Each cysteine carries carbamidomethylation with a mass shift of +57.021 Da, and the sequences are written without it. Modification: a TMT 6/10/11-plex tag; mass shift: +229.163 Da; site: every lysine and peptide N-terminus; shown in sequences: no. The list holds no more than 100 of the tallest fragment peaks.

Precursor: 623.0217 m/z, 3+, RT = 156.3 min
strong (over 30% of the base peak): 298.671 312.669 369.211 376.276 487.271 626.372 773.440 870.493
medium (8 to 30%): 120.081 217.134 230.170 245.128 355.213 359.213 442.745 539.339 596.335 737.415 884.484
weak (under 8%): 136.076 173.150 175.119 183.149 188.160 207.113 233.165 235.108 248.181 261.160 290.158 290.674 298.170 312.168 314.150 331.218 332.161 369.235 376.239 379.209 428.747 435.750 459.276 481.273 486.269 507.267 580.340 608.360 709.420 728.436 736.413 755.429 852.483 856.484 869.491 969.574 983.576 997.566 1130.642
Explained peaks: 120.081 -> imm(F) | 136.076 -> imm(Y) | 207.113 -> internal FS-CO | 217.134 -> internal PF-CO | 230.170 -> intact tag | 233.165 -> internal LF-CO | 235.108 -> internal FS | 245.128 -> internal PF | 261.160 -> internal LF | 312.669 -> b3^2 | 314.150 -> internal PFS-H2O | 331.218 -> a1 | 332.161 -> internal PFS | 359.213 -> b1 | 369.211 -> b4^2 | 376.276 -> y1 | 379.209 -> internal QHL | 435.750 -> y5^2 | 442.745 -> b5^2 | 459.276 -> a2 | 487.271 -> b2 | 539.339 -> y2 | 596.335 -> a3 | 608.360 -> y3-H2O | 626.372 -> y3 | 709.420 -> a4 | 737.415 -> b4 | 755.429 -> y4-H2O | 773.440 -> y4 | 852.483 -> y5-H2O | 856.484 -> a5 | 870.493 -> y5 | 884.484 -> b5 | 969.574 -> a6 | 983.576 -> y6 | 997.566 -> b6 | 1130.642 -> y7
Top hit: EQHLFLPFSYK
Assignment confidence: 99%
Could also be: none found
Mods: only the fixed ones
Elemental formula: C85[13C]8H137N17[15N]2O21
Precursor mass error: -0.7 ppm
Bonds covered: 10 of 10
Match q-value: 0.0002
Protein match: Apolipoprotein B-100 (APOB, P04114)
Protein positions: 263-273
Protein's organism: Homo sapiens
Measured neutral mass: 1866.043 Da
Order not shown by the fragments: none

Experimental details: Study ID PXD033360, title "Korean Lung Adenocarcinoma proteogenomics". The sample was obtained from Homo sapiens. The digestion used trypsin. Fragmentation was carried out by HCD, with Q Exactive as the instrument.